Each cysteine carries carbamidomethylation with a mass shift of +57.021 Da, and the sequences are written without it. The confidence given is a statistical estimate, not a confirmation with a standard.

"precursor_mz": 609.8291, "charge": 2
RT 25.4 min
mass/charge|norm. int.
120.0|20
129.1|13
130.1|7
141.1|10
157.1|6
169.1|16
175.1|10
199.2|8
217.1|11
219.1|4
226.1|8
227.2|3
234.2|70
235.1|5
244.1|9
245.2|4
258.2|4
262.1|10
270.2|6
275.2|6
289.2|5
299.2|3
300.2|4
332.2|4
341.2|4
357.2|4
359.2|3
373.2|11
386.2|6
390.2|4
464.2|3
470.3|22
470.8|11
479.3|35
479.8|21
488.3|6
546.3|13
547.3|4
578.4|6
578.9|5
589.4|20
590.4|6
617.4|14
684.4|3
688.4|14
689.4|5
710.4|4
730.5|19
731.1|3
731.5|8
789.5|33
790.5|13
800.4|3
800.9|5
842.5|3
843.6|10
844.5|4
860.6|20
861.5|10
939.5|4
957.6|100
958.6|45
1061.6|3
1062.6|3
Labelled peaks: 175.1 [y1] | 373.2 [y3] | 488.3 [y4] | 589.4 [y5] | 688.4 [y6] | 789.5 [y7] | 860.6 [y8] | 957.6 [y9] | 479.3 [y9 2+] | 262.1 [b2] | 359.2 [b3] | 157.1 [y1-H2O] | 842.5 [y8-H2O] | 843.6 [y8-NH3] | 939.5 [y9-H2O] | 244.1 [b2-H2O] | 341.2 [b3-H2O] | 234.2 [a2] | 470.3 [y4-H2O or y9-H2O 2+] | 120.0 [imm(F)] | 590.4 [y5 isotope] | 689.4 [y6 isotope] | 790.5 [y7 isotope] | 844.5 [y8-NH3 isotope] | 861.5 [y8 isotope] | 958.6 [y9 isotope]
Proposed peptides: {"NFPATVTDVVR": "99%"}
Calculated mass: 1217.6404 Da
Mass error: +2.6 ppm
Explained intensity: 65%
Bond coverage: 8 of 10
Source protein: ABC transporter related (Nmar_1654, A9A1N5)
Protein positions: 90-100
Protein's organism: Nitrosopumilus maritimus
Residues whose order the peaks leave open: N1-F2

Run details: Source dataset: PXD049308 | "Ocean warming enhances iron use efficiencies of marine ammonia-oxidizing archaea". Material from Nitrosopumilus maritimus SCM1 was analysed. The sample: strain: SCM1; material: whole cells; medium: trace metal clean medium with 1 mM ammonia. Peptides were produced with trypsin as the protease. Mass spectrometer: Orbitrap Fusion. Expect fragment mass errors of up to 0.5 m/z.